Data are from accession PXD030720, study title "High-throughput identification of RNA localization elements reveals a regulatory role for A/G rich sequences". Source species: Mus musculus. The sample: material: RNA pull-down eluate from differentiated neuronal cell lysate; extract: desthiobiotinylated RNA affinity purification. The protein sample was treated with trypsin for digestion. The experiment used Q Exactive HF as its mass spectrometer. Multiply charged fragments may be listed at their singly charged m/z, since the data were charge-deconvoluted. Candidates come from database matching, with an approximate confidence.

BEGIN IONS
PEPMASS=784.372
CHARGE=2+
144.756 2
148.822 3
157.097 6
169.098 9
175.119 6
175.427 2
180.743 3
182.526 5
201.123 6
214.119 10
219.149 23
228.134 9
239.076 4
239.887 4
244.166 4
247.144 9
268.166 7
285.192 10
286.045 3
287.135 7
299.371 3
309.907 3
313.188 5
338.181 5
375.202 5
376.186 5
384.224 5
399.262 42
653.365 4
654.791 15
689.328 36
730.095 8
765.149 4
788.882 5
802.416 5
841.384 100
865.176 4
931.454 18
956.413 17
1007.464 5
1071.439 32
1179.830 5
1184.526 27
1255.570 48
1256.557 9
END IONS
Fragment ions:
175.12	y1
338.18	y2
841.38	y6
956.41	y7
1071.44	y8
1184.53	y9
1255.57	y10
157.10	b2
214.12	b3
313.19	b4
384.22	b5
285.19	a4
228.13	int(GVA)
Sequences that fit: {"GVGVALDDPYENYR": 0.99}
Molecular formula: C69H102N18O24
Calculated mass: 1566.7314 Da
Intensity explained: 51%
Cleavages seen: 9 of 13
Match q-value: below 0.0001
Species: Mus musculus
Neutral mass: 1566.729 Da